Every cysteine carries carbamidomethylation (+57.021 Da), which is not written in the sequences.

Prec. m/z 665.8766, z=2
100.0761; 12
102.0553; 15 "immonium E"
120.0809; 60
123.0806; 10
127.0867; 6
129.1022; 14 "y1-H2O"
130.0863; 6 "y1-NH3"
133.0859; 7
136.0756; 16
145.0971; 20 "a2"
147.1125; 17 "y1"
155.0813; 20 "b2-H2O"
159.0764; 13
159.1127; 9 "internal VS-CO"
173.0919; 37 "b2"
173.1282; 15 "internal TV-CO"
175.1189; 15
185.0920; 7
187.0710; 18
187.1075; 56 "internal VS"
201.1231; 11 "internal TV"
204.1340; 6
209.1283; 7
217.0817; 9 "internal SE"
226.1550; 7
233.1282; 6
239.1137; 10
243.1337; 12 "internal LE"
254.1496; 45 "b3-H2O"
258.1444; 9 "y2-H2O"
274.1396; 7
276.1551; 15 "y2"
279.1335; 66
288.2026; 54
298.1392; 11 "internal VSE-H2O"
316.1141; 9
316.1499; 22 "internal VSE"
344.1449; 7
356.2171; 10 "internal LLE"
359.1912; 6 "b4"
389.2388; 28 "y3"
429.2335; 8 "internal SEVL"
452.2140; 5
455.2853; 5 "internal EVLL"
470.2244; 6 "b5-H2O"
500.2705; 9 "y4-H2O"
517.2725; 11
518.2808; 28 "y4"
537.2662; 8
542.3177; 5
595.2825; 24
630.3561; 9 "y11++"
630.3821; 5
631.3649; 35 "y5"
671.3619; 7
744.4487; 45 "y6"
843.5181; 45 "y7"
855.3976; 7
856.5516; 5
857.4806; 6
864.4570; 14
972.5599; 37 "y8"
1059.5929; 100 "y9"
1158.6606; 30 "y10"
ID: ATVSEVLLELEK
Confidence: 99%
Other candidates: n/a
Modified residues: none
Molecular formula: C59H103N13O21
Mass error: -0.4 ppm
Explained intensity: 63%
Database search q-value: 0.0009
Precursor neutral mass: 1329.739 Da
Order not shown by the fragments: none

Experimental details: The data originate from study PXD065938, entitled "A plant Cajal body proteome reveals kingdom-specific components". The analysed material came from Nicotiana benthamiana. The digestion used trypsin. These are deconvoluted peaks, so an ion of higher charge, the precursor included, can appear at its 1+ m/z.